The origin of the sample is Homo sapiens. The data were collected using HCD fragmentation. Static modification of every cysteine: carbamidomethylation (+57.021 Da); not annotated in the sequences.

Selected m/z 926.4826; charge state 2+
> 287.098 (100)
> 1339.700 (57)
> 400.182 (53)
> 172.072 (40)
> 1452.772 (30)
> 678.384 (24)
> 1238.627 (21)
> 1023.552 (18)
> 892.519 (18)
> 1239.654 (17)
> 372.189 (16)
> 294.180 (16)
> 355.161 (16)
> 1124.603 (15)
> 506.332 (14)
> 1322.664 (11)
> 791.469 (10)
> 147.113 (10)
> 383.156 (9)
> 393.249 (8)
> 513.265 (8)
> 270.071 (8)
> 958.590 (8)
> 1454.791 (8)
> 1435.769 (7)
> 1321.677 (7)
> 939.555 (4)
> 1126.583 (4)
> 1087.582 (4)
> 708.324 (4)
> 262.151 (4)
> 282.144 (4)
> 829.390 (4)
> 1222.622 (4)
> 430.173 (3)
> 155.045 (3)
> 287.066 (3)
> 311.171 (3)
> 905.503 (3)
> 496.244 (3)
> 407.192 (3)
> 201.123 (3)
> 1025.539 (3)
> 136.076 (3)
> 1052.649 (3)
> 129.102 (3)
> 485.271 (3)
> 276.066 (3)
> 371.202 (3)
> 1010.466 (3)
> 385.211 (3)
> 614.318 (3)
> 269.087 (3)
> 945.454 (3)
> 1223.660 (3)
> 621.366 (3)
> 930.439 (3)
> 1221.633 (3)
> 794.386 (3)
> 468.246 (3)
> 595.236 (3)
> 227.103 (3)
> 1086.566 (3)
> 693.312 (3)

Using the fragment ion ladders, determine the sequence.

Taking the precursor at m/z 926.4826 with its charge of 2+, we get a neutral mass of 1850.951 Da.

y ions read from the C-terminal end; the starting point is water plus a proton (19.018):
y1 147.113: +128.095 = K
y2 294.180: +147.067 = F
y3 393.249: +99.069 = V
y4 506.332: +113.083 = L/I
y5 621.366: +115.034 = D
y6 678.384: +57.018 = G
y7 791.469: +113.085 = L/I
y8 892.519: +101.050 = T
y9 1023.552: +131.033 = M
y10 1124.603: +101.051 = T
y11 1238.627: +114.024 = N
y13 1452.772: +214.145 = tentatively L/I + T, order unknown
What is left from the last y ion to MH+: 399.19 = an open gap

b series | from N-terminus | start H+ (1.007):
b2 172.072: +171.065 = tentatively G + N, order unknown
b3 287.098: +115.026 = D
b4 400.182: +113.084 = L/I
b5 513.265: +113.083 = L/I
b6 614.318: +101.053 = T
b8 829.390: +215.072 = tentatively N + T, or Q + S, order unknown

From these steps alone: [gap 171.065]DLLTNTMTLGDLVFK. L is written for L/I.

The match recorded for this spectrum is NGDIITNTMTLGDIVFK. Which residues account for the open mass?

Gap 171.065 -> NG (171.064)
Calculated mass 1850.945 Da; observed 1850.951 Da.

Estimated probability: 99%
Identified fragments:
- y1-18, 129.102
- y1, 147.113
- b2-17, 155.045
- b2, 172.072
- b3-18, 269.087
- b3-17, 270.071
- b3, 287.098
- y2, 294.180
- a4, 372.189
- b4-17, 383.156
- y3, 393.249
- b4, 400.182
- a5, 485.271
- b5-17, 496.244
- y4, 506.332
- b5, 513.265
- b6, 614.318
- y5, 621.366
- y6, 678.384
- y7, 791.469
- b8, 829.390
- y8, 892.519
- y9, 1023.552
- y10, 1124.603
- y11-17, 1221.633
- y11, 1238.627
- y12-18, 1321.677
- y12-17, 1322.664
- y12, 1339.700
- y13-17, 1435.769
- y13, 1452.772